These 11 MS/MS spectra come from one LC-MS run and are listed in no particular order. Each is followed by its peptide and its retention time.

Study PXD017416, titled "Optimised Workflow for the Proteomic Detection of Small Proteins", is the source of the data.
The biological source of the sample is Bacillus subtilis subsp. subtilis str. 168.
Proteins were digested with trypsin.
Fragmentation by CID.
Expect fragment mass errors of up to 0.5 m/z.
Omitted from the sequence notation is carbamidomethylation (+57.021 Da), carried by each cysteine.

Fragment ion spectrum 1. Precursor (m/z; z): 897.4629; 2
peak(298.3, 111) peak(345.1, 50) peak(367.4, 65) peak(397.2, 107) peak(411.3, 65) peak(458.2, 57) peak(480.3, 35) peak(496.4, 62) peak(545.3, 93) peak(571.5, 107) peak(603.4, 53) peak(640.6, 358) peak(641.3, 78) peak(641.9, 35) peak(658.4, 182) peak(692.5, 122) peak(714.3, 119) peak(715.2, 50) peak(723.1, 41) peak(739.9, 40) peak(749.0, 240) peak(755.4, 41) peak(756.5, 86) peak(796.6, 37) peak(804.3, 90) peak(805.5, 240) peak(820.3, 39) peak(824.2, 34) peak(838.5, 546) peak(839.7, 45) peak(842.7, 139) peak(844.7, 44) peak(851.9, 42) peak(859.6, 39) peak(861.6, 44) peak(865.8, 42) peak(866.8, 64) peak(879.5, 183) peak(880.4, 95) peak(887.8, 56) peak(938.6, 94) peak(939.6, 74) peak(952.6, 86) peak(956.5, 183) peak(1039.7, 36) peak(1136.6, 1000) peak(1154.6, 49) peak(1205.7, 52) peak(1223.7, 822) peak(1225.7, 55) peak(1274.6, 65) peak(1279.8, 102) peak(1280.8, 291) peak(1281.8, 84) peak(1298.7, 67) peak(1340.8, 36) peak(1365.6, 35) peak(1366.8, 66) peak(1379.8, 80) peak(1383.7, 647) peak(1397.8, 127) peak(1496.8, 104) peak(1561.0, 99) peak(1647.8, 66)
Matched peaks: [(397.2, "y3 +YSK"), (496.4, "y4 +V"), (838.5, "y8"), (952.6, "y9 +N"), (1136.6, "y11 +PS"), (1223.7, "y12 +S"), (1383.7, "y13 +C"), (692.5, "y13²⁺"), (1496.8, "y14 +I"), (749.0, "y14²⁺"), (805.5, "y15²⁺ +L"), (298.3, "b3 +AIL"), (411.3, "b4 +I"), (571.5, "b5 +C"), (658.4, "b6 +S"), (755.4, "b7 +P"), (842.7, "b8 +S"), (956.5, "b9 +N"), (1154.6, "b11 +PT"), (1298.7, "b13 +GS"), (1397.8, "b14 +V"), (1561.0, "b15 +Y"), (1647.8, "b16 +S"), (1205.7, "y12-H2O"), (603.4, "y12-H2O²⁺"), (1365.6, "y13-H2O"), (1366.8, "y13-NH3"), (739.9, "y14-H2O²⁺"), (796.6, "y15-H2O²⁺"), (938.6, "b9-H2O"), (1280.8, "b13-H2O"), (1379.8, "b14-H2O"), (640.6, "y6 or b6-H2O"), (1281.8, "b13-H2O 13C")]
Putative peptide: AILICSPSNPTGSVYSK 0.99
Retention time: 74.8 min

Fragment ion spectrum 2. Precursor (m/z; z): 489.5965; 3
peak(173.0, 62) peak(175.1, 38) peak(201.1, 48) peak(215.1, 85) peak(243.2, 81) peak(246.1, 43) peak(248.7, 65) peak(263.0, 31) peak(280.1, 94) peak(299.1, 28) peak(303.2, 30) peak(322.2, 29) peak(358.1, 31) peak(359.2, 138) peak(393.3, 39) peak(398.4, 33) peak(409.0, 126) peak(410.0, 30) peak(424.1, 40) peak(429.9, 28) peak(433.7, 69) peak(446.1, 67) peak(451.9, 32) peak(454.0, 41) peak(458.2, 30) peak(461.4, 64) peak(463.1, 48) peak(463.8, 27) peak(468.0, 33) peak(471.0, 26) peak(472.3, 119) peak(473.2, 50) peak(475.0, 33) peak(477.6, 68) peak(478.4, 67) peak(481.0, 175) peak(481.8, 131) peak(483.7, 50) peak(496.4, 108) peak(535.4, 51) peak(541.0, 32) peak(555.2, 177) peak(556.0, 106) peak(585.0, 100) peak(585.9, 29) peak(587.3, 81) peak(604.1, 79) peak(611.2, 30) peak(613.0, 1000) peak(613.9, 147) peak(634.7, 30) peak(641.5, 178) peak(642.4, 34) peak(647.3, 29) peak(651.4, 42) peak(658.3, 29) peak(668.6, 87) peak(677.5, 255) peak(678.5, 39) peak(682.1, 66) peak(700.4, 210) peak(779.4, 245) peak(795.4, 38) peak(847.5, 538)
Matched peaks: [(175.1, "y1 +R"), (246.1, "y2 +A"), (359.2, "y3 +I"), (496.4, "y4 +H"), (795.4, "y6 +WL"), (613.0, "y10²⁺"), (409.0, "y10³⁺"), (677.5, "y11²⁺ +E"), (243.2, "b2 +LE"), (358.1, "b3 +D"), (668.6, "y11-H2O²⁺"), (215.1, "a2"), (555.2, "b9²⁺ or y9²⁺")]
Putative peptide: LEDGKEWLHIAR 0.99
Retention time: 66.1 min

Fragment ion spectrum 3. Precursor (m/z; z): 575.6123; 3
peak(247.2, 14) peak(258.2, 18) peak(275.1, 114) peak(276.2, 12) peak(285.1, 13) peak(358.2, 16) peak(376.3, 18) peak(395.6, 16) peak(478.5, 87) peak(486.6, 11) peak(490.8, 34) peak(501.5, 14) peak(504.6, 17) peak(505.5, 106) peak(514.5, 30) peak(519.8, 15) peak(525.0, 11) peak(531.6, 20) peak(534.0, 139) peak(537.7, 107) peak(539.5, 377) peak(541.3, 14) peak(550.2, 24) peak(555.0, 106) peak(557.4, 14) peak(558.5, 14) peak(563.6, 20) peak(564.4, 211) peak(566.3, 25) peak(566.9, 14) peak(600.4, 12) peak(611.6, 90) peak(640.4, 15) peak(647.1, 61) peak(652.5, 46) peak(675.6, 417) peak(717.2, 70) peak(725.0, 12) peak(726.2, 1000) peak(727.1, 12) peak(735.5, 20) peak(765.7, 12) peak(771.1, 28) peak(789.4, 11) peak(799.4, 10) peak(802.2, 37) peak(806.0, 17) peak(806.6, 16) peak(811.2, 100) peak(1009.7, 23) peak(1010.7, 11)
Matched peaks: [(652.5, "y6"), (1009.7, "y9 +GYH"), (505.5, "y9²⁺"), (555.0, "y10²⁺ +V"), (611.6, "y11²⁺ +I"), (647.1, "y12²⁺ +A"), (675.6, "y13²⁺ +G"), (726.2, "y14²⁺ +T"), (275.1, "b2 +NC"), (478.5, "y14-H2O³⁺"), (1010.7, "y9 13C")]
Putative peptide: NCTGAIVGYHPFGGFK 0.99
Retention time: 74.1 min

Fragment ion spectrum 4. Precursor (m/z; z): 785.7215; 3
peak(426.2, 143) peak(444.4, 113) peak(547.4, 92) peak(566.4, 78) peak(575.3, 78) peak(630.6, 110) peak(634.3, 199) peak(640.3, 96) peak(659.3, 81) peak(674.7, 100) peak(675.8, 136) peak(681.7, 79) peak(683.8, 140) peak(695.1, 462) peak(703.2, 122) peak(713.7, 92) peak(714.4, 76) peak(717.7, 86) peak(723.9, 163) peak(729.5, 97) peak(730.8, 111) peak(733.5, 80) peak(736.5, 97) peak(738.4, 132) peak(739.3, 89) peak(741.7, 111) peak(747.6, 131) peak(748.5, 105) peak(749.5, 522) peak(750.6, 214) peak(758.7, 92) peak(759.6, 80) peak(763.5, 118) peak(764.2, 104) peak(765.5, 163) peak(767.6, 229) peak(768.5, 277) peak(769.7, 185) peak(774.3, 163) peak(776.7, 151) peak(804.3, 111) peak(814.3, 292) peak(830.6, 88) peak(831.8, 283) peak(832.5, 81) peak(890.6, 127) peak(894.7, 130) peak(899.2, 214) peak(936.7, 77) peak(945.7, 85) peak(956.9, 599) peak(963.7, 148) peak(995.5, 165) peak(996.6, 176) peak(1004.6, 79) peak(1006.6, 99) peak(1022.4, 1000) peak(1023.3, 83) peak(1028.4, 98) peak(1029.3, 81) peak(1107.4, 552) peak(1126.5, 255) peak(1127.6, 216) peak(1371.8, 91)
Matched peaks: [(749.5, "y6"), (963.7, "y8 +TI"), (1126.5, "y9 +Y"), (814.3, "y13²⁺"), (899.2, "y15²⁺ +GL"), (956.9, "y16²⁺ +D"), (1022.4, "y17²⁺ +M"), (681.7, "y17³⁺"), (1107.4, "y19²⁺ +GL"), (444.4, "b5"), (729.5, "b8 +DGL"), (747.6, "b14²⁺"), (804.3, "b15²⁺ +I"), (634.3, "y5-H2O"), (750.6, "y6 13C"), (1127.6, "y9 13C")]
Putative peptide: AAGLMDGLSLHYYTIPGDFWK 0.99
Retention time: 141.8 min

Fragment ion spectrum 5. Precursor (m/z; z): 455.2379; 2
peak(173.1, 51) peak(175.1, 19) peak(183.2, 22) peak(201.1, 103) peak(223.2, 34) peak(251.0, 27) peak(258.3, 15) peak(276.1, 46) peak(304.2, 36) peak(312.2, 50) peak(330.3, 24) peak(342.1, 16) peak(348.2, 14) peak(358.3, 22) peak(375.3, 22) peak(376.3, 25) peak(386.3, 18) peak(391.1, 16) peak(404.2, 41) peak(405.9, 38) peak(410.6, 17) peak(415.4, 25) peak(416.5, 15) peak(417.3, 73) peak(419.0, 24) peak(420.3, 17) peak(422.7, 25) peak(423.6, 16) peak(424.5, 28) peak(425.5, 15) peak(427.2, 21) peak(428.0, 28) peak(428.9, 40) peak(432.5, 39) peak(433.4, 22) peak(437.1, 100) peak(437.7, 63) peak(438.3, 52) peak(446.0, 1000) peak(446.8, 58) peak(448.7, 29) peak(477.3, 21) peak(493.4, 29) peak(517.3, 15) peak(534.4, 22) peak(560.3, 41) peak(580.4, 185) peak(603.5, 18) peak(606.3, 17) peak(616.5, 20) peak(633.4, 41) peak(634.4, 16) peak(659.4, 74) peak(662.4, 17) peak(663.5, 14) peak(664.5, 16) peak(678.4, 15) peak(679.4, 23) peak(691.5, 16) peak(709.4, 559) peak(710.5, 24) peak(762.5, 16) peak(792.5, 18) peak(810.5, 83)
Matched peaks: [(304.2, "y2 +ER"), (417.3, "y3 +I"), (580.4, "y4 +Y"), (709.4, "y5 +E"), (810.5, "y6 +T"), (201.1, "b2 +VT"), (330.3, "b3 +E"), (493.4, "b4 +Y"), (183.2, "b2-H2O"), (312.2, "b3-H2O"), (173.1, "a2"), (446.0, "prec-H2O²⁺"), (710.5, "y5 13C")]
Putative peptide: VTEYIER 0.99
Retention time: 31.6 min

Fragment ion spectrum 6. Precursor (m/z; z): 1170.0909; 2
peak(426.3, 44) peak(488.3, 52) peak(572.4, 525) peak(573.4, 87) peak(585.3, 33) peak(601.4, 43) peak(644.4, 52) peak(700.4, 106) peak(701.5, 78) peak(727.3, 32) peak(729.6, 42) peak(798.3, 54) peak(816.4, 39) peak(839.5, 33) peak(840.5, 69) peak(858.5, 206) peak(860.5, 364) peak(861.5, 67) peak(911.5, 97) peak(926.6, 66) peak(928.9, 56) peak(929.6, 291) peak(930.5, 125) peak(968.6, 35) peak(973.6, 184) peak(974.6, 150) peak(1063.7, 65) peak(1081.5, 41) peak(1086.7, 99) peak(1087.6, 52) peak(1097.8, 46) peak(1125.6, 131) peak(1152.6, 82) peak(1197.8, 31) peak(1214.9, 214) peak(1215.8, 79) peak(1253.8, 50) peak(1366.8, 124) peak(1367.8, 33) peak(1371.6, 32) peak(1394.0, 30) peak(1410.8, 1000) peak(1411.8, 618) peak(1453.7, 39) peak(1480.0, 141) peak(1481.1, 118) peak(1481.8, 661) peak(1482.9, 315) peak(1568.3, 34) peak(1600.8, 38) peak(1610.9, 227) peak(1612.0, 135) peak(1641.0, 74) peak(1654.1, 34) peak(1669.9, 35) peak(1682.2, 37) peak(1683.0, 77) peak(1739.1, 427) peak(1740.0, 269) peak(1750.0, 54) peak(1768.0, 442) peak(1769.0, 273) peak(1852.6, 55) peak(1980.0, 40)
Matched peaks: [(572.4, "y5"), (700.4, "y7 +GA"), (860.5, "y8 +C"), (973.6, "y9 +I"), (1086.7, "y10 +I"), (1214.9, "y11 +Q"), (1410.8, "y13 +PV"), (1481.8, "y14 +A"), (1610.9, "y15 +E"), (1739.1, "y17 +GA"), (926.6, "y18²⁺ +I"), (488.3, "b4"), (601.4, "b5 +I"), (729.6, "b7 +GA"), (858.5, "b8 +E"), (929.6, "b9 +A"), (1125.6, "b11 +PV"), (1253.8, "b12 +Q"), (1366.8, "b13 +I"), (1480.0, "b14 +I"), (1768.0, "b17 +CGA"), (840.5, "b8-H2O"), (911.5, "b9-H2O"), (1750.0, "b17-H2O"), (861.5, "y8 13C"), (930.5, "b9 13C"), (1087.6, "y10 13C"), (1215.8, "y11 13C"), (1367.8, "b13 13C"), (1411.8, "y13 13C"), (1481.1, "b14 13C"), (1482.9, "y14 13C"), (1612.0, "y15 13C"), (1740.0, "y17 13C"), (1769.0, "b17 13C")]
Putative peptide: CLVDIGAEAPVQIICGAPNVDK 0.99
Retention time: 126.4 min

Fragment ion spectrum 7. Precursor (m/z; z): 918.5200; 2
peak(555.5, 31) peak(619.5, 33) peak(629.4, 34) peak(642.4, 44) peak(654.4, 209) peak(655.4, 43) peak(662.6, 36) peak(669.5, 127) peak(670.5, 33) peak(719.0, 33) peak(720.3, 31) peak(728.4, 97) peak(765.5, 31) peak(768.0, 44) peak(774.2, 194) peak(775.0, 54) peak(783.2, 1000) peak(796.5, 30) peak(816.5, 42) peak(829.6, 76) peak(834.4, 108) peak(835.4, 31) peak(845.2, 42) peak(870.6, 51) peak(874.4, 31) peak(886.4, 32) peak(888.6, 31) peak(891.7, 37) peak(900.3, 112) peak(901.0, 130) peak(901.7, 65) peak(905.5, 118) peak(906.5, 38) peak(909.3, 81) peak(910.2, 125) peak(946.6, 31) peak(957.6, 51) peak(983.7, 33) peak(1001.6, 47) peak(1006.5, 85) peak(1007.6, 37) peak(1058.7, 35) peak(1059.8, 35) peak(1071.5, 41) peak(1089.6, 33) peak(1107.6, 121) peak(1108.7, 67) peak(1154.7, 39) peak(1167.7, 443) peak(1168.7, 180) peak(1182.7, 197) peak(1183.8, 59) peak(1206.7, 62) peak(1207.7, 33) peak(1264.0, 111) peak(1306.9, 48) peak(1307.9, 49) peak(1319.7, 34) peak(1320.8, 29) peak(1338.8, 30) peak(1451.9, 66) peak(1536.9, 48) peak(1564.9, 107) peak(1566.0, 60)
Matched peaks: [(555.5, "y5"), (654.4, "y6 +V"), (870.6, "y8 +SE"), (957.6, "y9 +S"), (1167.7, "y11 +PL"), (662.6, "y12²⁺ +R"), (719.0, "y13²⁺ +I"), (669.5, "b6"), (1182.7, "b11"), (1338.8, "b13 +VG"), (1451.9, "b14 +L"), (765.5, "y7-H2O"), (1306.9, "y12-NH3"), (1536.9, "a15"), (774.2, "y14-H2O²⁺ or b15-H2O²⁺"), (783.2, "y14²⁺ or b15²⁺"), (1564.9, "y14 or b15"), (909.3, "prec-H2O²⁺"), (655.4, "y6 13C"), (670.5, "b6 13C"), (1168.7, "y11 13C"), (1183.8, "b11 13C"), (1307.9, "y12-NH3 13C")]
Putative peptide: GVDQIRPLSSEVGLLPR 0.99
Retention time: 97.3 min

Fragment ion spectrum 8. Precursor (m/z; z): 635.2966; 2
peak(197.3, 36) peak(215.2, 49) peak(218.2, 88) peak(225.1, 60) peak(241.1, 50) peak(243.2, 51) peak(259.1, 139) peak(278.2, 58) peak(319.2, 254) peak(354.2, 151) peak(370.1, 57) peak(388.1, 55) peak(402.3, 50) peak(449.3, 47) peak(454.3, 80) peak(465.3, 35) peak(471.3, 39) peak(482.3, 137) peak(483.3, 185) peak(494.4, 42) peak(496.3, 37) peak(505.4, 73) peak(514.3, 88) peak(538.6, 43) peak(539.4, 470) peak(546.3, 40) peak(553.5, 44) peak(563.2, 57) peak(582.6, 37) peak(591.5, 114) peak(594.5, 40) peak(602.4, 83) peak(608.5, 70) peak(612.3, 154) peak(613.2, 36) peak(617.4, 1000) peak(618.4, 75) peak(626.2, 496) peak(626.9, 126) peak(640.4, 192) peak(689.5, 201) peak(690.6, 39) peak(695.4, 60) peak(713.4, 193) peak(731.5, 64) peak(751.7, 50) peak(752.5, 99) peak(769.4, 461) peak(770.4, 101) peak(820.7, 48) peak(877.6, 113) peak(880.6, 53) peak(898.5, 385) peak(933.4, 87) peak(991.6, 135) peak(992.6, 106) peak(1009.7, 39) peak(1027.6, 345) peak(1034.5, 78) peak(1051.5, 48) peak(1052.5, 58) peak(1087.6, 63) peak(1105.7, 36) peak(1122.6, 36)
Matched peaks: [(218.2, "y2 +AK"), (319.2, "y3 +T"), (482.3, "y4 +Y"), (539.4, "y5 +G"), (640.4, "y6 +T"), (769.4, "y7 +E"), (898.5, "y8 +E"), (1027.6, "y9 +E"), (514.3, "y9²⁺"), (243.2, "b2 +EL"), (731.5, "b6"), (1052.5, "b9 +GYT"), (465.3, "y4-NH3"), (880.6, "y8-H2O"), (1122.6, "y10-H2O"), (225.1, "b2-H2O"), (354.2, "b3-H2O"), (483.3, "b4-H2O"), (612.3, "b5-H2O"), (713.4, "b6-H2O"), (933.4, "b8-H2O"), (1034.5, "b9-H2O"), (215.2, "a2"), (626.2, "prec-H2O²⁺"), (613.2, "b5-H2O 13C")]
Putative peptide: ELEEETGYTAK 0.99
Retention time: 37.1 min

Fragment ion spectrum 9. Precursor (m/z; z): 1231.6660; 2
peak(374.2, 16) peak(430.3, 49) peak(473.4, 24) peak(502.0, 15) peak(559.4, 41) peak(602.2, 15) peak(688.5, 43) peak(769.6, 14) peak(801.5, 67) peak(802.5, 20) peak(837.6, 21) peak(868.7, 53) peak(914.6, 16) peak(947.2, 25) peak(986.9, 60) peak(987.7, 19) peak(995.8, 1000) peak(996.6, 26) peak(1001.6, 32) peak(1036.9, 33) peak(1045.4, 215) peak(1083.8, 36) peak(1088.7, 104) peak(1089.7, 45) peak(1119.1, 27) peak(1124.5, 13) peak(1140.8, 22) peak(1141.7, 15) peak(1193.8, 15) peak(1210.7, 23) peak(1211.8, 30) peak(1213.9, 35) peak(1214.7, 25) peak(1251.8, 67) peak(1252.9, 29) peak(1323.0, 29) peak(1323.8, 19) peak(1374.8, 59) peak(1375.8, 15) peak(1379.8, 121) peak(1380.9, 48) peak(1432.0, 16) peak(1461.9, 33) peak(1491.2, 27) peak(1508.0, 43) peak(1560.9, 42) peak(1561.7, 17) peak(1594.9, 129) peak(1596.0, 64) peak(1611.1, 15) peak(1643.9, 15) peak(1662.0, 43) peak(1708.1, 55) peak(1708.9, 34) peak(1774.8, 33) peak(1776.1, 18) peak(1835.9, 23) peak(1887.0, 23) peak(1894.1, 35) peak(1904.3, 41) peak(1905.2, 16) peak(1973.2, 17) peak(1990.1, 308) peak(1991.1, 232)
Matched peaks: [(430.3, "y4"), (559.4, "y5 +E"), (688.5, "y6 +E"), (801.5, "y7 +I"), (914.6, "y8 +I"), (1001.6, "y9 +S"), (1088.7, "y10 +S"), (1251.8, "y11 +Y"), (1379.8, "y13 +GA"), (1508.0, "y14 +Q"), (1594.9, "y15 +S"), (1708.1, "y16 +L"), (1835.9, "y17 +Q"), (947.2, "y18²⁺ +G"), (1990.1, "y19 +P"), (995.8, "y19²⁺"), (1045.4, "y20²⁺ +V"), (473.4, "b4"), (868.7, "b8"), (1083.8, "b10 +SQ"), (1140.8, "b11 +G"), (1211.8, "b12 +A"), (1374.8, "b13 +Y"), (1461.9, "b14 +S"), (1662.0, "b16 +SI"), (1904.3, "b18 +IE"), (1193.8, "b12-H2O"), (1887.0, "b18-NH3"), (802.5, "y7 13C"), (1089.7, "y10 13C"), (1141.7, "b11 13C"), (1252.9, "y11 13C"), (1375.8, "b13 13C"), (1380.9, "y13 13C"), (1596.0, "y15 13C"), (1708.9, "y16 13C"), (1905.2, "b18 13C"), (1991.1, "y19 13C")]
Putative peptide: LLFVPGQLSQGAYSSIIEEPSVK 0.99
Retention time: 131.5 min

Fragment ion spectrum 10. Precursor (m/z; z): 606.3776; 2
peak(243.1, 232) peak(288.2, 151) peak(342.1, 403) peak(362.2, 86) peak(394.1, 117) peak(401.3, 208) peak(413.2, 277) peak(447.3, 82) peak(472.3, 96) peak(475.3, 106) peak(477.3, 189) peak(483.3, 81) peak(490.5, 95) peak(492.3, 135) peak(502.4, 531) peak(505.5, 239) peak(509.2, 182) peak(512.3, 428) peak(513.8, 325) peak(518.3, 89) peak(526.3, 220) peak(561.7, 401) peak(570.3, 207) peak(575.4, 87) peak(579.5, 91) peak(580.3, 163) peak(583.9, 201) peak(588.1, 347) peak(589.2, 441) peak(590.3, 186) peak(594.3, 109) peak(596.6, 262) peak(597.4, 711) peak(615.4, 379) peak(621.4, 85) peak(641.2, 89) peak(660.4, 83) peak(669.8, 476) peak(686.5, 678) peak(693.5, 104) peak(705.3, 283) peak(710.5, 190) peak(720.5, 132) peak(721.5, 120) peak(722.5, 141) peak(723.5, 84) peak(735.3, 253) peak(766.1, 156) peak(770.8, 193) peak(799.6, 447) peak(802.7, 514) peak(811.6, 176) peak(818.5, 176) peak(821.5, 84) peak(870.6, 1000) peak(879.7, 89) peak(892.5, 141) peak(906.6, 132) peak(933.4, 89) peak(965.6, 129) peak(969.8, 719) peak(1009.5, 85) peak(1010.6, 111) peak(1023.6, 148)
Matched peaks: [(288.2, "y2 +LR"), (401.3, "y3 +L"), (502.4, "y4 +T"), (615.4, "y5 +L"), (686.5, "y6 +A"), (799.6, "y7 +I"), (870.6, "y8 +A"), (969.8, "y9 +V"), (243.1, "b2 +NQ"), (342.1, "b3 +V"), (413.2, "b4 +A"), (526.3, "b5 +I"), (710.5, "b7 +AL"), (811.6, "b8 +T"), (580.3, "b6-NH3"), (906.6, "b9-H2O")]
Putative peptide: NQVAIALTLLR 0.99
Retention time: 107.3 min

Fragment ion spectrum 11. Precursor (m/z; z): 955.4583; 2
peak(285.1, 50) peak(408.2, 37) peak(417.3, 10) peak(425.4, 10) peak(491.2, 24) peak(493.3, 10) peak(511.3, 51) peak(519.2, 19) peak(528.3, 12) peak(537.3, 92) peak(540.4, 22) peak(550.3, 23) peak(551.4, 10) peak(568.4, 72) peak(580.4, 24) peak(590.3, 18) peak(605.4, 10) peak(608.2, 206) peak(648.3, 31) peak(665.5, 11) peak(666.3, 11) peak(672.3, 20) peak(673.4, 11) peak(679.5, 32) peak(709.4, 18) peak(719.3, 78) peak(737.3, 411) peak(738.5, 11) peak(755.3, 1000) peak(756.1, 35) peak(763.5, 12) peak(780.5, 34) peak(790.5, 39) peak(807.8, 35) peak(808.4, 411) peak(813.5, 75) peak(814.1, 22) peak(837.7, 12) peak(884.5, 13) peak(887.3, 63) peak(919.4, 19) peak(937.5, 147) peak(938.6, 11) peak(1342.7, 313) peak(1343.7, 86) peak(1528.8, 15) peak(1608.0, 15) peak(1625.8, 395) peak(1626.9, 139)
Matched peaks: [(417.3, "y5"), (605.4, "y7 +ST"), (719.3, "y8 +N"), (790.5, "y9 +A"), (1342.7, "y13"), (1625.8, "y16 +PSV"), (813.5, "y16²⁺"), (887.3, "y17²⁺ +F"), (285.1, "b2 +HF"), (568.4, "b5 +PSV"), (756.1, "y15-H2O²⁺"), (550.3, "b5-H2O"), (648.3, "b6-NH3"), (540.4, "a5"), (551.4, "b5-H2O 13C"), (1343.7, "y13 13C"), (1626.9, "y16 13C")]
Putative peptide: HFPSVPYEYANSTGAAAK 0.99
Retention time: 66.3 min